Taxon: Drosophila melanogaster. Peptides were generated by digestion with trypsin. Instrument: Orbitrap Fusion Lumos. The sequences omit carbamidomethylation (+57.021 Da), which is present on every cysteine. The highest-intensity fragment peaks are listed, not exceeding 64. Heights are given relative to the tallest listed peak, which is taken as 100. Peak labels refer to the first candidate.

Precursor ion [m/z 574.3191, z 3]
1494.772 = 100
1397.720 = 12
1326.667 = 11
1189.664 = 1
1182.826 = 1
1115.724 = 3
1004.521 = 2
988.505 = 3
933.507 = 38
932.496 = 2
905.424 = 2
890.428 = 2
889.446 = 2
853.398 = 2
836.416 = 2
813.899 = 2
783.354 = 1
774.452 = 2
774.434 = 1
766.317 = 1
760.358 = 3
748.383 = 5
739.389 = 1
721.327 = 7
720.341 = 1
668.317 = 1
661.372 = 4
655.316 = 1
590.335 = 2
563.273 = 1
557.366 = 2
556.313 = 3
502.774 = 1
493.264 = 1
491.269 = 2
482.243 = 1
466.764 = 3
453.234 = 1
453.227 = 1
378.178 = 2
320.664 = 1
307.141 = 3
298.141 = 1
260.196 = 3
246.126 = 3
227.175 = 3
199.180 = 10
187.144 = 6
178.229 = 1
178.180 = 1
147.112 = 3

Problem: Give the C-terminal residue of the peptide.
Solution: K, that is, lysine.

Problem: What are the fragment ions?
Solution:
- 147.112: y1
- 307.141: y2
- 378.178: y3
- 491.269: y4
- 590.335: y5
- 661.372: y6
- 774.452: y7
- 1326.667: y12
- 1397.720: y13
- 1494.772: y14
- 227.175: b2
- 739.389: y14-NH3²⁺
- 199.180: a2
- 298.141: internal-PAE

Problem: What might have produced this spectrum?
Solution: LLPAEASHQLAVLACK (prob. 99%)

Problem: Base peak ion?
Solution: Ion y14 is the peak at m/z 1494.772: the last 14 residues (PAEASHQLAVLACK), charge 1+.